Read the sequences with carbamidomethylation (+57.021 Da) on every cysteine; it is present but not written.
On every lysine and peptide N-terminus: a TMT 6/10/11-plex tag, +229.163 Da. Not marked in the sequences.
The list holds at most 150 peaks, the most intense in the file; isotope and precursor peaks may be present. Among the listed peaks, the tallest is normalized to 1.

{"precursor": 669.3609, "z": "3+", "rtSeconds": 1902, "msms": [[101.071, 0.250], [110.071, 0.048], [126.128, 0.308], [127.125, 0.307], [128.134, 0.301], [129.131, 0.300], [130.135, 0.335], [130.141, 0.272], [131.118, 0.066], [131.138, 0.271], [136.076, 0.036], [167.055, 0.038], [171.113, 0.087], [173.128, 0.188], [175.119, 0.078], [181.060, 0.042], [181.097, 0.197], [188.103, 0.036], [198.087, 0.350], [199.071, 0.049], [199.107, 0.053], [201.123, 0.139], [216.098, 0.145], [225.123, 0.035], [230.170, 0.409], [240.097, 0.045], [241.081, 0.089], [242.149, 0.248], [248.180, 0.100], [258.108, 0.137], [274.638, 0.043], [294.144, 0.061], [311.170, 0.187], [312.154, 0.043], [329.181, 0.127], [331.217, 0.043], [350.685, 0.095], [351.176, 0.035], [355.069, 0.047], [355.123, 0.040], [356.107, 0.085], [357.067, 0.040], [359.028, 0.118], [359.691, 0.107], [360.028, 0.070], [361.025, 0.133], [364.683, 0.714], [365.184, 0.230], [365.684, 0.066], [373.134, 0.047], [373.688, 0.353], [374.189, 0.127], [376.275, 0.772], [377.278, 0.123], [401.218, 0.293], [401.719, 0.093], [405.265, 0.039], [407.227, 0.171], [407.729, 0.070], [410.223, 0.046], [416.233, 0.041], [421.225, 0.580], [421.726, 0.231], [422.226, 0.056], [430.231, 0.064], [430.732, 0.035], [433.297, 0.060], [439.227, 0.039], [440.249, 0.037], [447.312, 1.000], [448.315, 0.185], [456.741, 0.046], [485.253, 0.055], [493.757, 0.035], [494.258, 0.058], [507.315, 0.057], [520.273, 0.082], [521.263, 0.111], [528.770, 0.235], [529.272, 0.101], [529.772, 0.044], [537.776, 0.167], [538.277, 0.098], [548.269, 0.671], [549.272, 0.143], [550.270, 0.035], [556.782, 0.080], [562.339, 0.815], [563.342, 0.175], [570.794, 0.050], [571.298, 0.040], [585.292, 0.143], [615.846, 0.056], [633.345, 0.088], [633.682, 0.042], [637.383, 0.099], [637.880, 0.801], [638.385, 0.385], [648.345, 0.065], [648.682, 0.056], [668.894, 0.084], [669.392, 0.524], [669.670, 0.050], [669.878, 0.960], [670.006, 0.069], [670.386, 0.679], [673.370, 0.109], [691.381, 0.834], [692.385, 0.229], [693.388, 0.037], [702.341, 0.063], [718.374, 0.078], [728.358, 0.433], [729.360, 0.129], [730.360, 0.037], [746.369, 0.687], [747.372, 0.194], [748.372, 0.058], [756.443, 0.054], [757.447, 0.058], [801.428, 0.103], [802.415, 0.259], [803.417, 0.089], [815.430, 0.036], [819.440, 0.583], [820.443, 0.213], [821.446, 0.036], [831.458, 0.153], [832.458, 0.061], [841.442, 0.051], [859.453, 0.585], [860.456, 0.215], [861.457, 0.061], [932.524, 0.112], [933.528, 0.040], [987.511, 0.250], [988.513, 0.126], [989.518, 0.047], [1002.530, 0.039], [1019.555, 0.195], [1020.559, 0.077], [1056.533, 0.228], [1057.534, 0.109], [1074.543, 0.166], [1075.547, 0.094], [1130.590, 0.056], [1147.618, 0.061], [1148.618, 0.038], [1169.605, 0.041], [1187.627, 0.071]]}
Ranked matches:
* TGCPTIQSLQEDAK 99%
Elemental formula: C79[13C]8H146N20[15N]2O29S
Theoretical neutral mass: 2005.0556 Da
Precursor error: +2.6 ppm
Matched intensity: 62%
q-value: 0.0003
Neutral mass: 2005.061 Da
Residues whose order the peaks leave open: G2-C3, P4-T5
Annotation: 376.275 y1+, 447.312 y2+, 562.339 y3+, 691.381 y4+, 819.440 y5+, 410.223 y5++, 932.524 y6+, 1019.555 y7+, 1147.618 y8+, 331.217 b1+, 548.269 b3+, 746.369 b5+, 859.453 b6+, 987.511 b7+, 1074.543 b8+, 1187.627 b9+, 673.370 y4-H2O+, 801.428 y5-H2O+, 802.415 y5-NH3+, 401.218 y5-H2O++, 1002.530 y7-NH3+, 1130.590 y8-NH3+, 728.358 b5-H2O+, 841.442 b6-H2O+, 1056.533 b8-H2O+, 520.273 a3+, 718.374 a5+, 831.458 a6+, 171.113 internal PT-CO, 173.128 internal SL-CO, 181.097 internal PT-H2O, 188.103 internal QS-CO, 198.087 internal QS-H2O, 199.107 internal PT, 201.123 internal SL, 216.098 internal QS, 240.097 internal QE-H2O, 242.149 internal IQ, 258.108 internal QE, 311.170 internal IQS-H2O, 329.181 internal IQS, 355.123 internal QED-H2O, 373.134 internal QED, 430.231 internal TIQS, 440.249 internal PTIQ, 101.071 imm(Q), 230.170 intact tag, 126.128 reporter ion, 127.125 reporter ion, 128.134 reporter ion, 129.131 reporter ion, 130.135 reporter ion, 130.141 reporter ion, 131.138 reporter ion, 377.278 y1+ isotope, 401.719 y5-H2O++ isotope, 448.315 y2+ isotope, 549.272 b3+ isotope, 550.270 b3+ 2nd isotope, 563.342 y3+ isotope, 692.385 y4+ isotope, 693.388 y4+ 2nd isotope, 729.360 b5-H2O+ isotope, 730.360 b5-H2O+ 2nd isotope, 747.372 b5+ isotope, 748.372 b5+ 2nd isotope, 803.417 y5-NH3+ isotope, 820.443 y5+ isotope, 821.446 y5+ 2nd isotope, 832.458 a6+ isotope, 860.456 b6+ isotope, 861.457 b6+ 2nd isotope, 933.528 y6+ isotope, 988.513 b7+ isotope, 989.518 b7+ 2nd isotope, 1020.559 y7+ isotope, 1057.534 b8-H2O+ isotope, 1075.547 b8+ isotope, 1148.618 y8+ isotope

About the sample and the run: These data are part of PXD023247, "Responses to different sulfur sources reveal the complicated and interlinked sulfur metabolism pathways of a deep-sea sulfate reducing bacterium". Species of origin: Oceanidesulfovibrio marinus. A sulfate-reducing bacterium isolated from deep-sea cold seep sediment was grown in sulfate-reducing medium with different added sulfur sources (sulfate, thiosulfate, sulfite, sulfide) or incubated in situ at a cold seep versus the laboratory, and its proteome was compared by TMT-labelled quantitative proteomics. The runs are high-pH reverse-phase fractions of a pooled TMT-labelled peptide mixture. Sample conditions: run type: fraction series; strain: CS1; material: cells. For digestion, trypsin was used. Measured on Q Exactive Plus (HCD).